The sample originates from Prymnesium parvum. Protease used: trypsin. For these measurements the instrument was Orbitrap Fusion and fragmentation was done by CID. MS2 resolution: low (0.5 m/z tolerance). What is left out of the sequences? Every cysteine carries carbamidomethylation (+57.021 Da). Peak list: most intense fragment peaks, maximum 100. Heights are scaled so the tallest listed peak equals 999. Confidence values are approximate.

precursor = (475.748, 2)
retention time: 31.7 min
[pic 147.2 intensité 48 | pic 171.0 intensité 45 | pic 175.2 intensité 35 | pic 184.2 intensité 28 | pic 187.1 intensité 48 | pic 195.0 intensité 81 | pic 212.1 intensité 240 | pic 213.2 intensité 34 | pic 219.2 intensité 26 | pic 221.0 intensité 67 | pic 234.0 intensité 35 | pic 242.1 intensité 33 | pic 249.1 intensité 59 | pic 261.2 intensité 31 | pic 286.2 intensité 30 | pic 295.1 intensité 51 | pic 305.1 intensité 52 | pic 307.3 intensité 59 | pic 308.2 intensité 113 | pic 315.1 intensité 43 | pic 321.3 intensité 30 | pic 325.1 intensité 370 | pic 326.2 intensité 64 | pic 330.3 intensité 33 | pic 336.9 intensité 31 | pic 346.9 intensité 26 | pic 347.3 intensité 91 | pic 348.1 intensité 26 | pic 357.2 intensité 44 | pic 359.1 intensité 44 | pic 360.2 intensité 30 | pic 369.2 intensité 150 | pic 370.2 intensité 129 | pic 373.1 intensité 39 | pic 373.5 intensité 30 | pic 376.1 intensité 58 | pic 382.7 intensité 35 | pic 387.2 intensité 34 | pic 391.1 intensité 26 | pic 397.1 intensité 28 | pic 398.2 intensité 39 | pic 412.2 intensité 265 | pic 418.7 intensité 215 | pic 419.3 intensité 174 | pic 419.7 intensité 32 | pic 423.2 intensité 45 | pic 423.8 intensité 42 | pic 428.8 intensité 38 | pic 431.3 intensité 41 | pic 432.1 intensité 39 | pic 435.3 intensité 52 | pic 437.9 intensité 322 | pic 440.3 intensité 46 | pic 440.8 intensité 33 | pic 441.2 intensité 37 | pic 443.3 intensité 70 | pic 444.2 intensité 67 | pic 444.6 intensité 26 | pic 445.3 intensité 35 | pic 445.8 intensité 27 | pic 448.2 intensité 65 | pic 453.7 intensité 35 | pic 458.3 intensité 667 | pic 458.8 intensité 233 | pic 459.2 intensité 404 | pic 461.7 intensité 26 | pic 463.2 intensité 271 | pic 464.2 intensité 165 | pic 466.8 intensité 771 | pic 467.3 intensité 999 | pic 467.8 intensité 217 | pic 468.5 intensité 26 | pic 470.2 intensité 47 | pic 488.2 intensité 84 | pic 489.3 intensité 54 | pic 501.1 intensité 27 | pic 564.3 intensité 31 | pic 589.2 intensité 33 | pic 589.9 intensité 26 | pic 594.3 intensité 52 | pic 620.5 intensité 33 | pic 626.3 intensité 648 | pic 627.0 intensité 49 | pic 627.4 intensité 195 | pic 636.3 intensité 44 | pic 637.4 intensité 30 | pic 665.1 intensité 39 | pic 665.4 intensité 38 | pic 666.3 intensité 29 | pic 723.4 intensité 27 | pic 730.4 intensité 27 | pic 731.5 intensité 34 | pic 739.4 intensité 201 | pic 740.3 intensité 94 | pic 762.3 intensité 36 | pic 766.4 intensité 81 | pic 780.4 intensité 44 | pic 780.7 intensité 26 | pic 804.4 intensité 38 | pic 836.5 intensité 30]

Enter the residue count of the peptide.
9 residues in total.

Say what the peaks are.
y1 +K 147.2, y4 +AAS 376.1, y5 +S 463.2, y6 +Y 626.3, y7 +L 739.4, y8 +P 836.5, y8 2+ 418.7, b2 +NP 212.1, b3 +L 325.1, b4 +Y 488.2, b8 804.4, b2-NH3 195.0, b3-NH3 308.2, b4-H2O 470.2, p-H2O 2+ 466.8, y7 M+1 740.3

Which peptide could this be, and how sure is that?
NPLYSAASK (prob. 99%)

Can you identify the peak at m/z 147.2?
Peak at m/z 147.2, assigned y1: the last residue (K), charge 1+.

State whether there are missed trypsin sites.
None were missed.

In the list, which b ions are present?
b2, b3, b4 and b8.

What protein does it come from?
Peptide-methionine (R)-S-oxide reductase (AB1Y20_019148, A0AB34JTM5), residues 51 to 59.